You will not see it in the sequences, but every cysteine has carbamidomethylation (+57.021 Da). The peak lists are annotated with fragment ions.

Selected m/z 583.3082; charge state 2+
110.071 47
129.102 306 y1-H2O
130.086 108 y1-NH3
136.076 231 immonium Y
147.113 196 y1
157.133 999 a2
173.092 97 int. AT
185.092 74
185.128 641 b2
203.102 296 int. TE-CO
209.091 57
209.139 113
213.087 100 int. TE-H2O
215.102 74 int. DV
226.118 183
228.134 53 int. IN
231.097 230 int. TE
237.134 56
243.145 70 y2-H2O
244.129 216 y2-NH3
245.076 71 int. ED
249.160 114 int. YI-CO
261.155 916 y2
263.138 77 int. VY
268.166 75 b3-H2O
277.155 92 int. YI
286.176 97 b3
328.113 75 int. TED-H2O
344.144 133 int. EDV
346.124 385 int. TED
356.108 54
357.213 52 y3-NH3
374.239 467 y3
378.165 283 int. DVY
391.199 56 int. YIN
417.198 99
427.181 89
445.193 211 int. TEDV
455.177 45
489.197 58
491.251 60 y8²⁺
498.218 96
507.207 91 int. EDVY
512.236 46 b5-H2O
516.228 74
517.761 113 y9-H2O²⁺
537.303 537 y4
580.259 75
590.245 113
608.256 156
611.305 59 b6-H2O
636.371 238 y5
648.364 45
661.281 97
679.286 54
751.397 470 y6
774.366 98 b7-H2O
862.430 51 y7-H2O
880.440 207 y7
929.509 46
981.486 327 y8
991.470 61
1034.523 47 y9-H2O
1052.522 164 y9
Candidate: LATEDVYINK [99%]
Molecular formula: C52H84N12O18 | Precursor mass error: -0.7 ppm | Intensity explained: 85% | Neutral mass: 1164.602 Da

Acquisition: Sample details: run type: standard. Fragmentation = HCD. The peptides are synthetic standards.